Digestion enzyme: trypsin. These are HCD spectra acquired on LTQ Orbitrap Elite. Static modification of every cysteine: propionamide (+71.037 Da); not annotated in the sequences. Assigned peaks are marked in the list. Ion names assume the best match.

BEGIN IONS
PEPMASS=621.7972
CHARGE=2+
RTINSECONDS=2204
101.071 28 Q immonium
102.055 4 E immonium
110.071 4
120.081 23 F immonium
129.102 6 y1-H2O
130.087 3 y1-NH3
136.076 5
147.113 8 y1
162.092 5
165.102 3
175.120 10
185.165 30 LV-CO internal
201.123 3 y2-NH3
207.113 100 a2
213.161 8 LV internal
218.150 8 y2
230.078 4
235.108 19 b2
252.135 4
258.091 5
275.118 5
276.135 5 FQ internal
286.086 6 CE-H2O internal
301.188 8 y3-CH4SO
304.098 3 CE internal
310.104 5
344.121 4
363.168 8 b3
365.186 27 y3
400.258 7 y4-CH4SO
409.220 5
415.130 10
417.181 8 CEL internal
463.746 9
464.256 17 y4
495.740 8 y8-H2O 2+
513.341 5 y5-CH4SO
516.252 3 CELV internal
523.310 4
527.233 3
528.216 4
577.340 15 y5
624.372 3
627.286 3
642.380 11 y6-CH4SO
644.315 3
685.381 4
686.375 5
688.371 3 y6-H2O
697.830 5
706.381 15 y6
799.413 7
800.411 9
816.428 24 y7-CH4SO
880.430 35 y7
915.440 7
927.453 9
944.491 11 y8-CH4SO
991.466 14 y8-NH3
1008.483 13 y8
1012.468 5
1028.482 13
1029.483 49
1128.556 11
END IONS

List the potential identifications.
SFQCELVM[Oxidation]AK
Posterior probability: 99%
Competing matches: none close

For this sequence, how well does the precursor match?
We calculate m/z 621.7965, so the error is +1.1 ppm.